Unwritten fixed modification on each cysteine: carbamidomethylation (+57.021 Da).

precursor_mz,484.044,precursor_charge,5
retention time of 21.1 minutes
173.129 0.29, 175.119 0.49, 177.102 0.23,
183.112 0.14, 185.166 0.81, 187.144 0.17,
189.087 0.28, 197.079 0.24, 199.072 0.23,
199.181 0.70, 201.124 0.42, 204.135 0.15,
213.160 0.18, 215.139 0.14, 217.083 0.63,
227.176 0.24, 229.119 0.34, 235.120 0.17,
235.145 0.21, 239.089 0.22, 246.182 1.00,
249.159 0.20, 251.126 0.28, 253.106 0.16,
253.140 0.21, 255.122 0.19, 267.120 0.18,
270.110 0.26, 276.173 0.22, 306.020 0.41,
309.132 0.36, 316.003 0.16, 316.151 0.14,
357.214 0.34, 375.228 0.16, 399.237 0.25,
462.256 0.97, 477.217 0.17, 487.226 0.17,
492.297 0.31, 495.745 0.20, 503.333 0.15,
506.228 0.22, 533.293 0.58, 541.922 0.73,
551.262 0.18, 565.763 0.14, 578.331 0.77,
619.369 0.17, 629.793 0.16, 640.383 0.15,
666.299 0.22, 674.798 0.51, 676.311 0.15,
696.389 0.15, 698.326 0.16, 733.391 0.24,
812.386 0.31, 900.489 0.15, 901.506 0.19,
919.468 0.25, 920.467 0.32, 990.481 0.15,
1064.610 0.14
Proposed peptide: FKDDQPQRDQHLDLFASEVK, 99%
Molecular formula: C106H162N30O35; Monoisotopic mass: 2415.1819 Da; Share of listed intensity explained: 29%; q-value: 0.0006; Source protein: Lipoprotein (NITMOv2_4118, A0A0K2GHS3); Location: 115-134; Neutral mass: 2415.184 Da; Order not shown by the fragments: F1-K2, Q5-D9, L12-D13, L14-F15, V19-K20
Assigned peaks: 246.182: y2, 276.173: b2, 309.132: b5-NH3++, 316.151: internal SEV, 357.214: y3-H2O, 375.228: y3, 462.256: y4, 506.228: b4, 533.293: y5, 541.922: b13+++, 565.763: b9++, 629.793: b10++, 698.326: b11++, 812.386: b13++

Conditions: The sample was sourced from Nitrospira moscoviensis. Experimental condition: strain: M-1; genome: NZ_CP011801.1; material: cells; medium: NOB mineral salts medium with nitrite; setting: membrane bioreactor, steady state; extract: membrane protein fraction (DDM solubilised). Peptides were produced with trypsin as the protease. Spectra were acquired on Q Exactive.